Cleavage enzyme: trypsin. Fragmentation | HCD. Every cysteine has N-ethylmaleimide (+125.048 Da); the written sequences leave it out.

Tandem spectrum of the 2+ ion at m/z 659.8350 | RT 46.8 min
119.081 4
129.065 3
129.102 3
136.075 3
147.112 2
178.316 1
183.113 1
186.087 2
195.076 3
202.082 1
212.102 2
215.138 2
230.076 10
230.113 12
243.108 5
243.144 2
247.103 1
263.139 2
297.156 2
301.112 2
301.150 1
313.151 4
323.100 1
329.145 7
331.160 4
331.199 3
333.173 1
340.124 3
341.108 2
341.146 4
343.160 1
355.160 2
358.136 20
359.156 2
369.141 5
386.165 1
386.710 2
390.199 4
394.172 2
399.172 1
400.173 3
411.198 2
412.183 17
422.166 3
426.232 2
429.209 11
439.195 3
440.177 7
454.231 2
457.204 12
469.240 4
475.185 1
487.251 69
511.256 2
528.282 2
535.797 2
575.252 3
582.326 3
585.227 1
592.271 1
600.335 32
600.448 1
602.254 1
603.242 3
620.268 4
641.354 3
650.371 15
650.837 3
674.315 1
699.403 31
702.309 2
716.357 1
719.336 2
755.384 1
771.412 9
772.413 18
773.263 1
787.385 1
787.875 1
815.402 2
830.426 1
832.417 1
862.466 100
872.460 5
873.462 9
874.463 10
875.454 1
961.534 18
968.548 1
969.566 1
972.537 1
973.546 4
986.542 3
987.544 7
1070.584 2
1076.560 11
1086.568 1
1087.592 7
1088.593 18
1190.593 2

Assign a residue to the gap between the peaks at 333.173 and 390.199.
A residue mass of 57.021, that of glycine (G), matches the observed gap of 57.026.

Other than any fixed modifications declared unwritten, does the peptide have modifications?
No, nothing to report.

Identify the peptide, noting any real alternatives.
GANDVYVLPGGEK
Confidence: almost certain, 99%
Close rivals: none

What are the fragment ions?
m/z 147.112: y1
m/z 333.173: y3
m/z 390.199: y4
m/z 487.251: y5
m/z 600.335: y6
m/z 699.403: y7
m/z 862.466: y8
m/z 961.534: y9
m/z 1076.560: y10
m/z 1190.593: y11
m/z 129.065: b2
m/z 243.108: b3
m/z 358.136: b4
m/z 457.204: b5
m/z 620.268: b6
m/z 719.336: b7
m/z 832.417: b8
m/z 129.102: y1-H2O
m/z 469.240: y5-H2O
m/z 582.326: y6-H2O
m/z 340.124: b4-H2O
m/z 341.108: b4-NH3
m/z 439.195: b5-H2O
m/z 440.177: b5-NH3
m/z 602.254: b6-H2O
m/z 603.242: b6-NH3
m/z 702.309: b7-NH3
m/z 429.209: a5
m/z 592.271: a6
m/z 186.087: AN internal
m/z 202.082: ND-CO internal
m/z 212.102: PGG internal
m/z 230.076: ND internal
m/z 263.139: VY internal
m/z 301.112: AND internal
m/z 329.145: NDV internal
m/z 341.146: PGGE internal
m/z 136.075: immonium Y

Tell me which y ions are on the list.
y1, y3, y4, y5, y6, y7, y8, y9, y10 and y11.

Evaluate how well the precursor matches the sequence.
The calculated m/z equals 659.8355; accordingly, the error equals -0.8 ppm.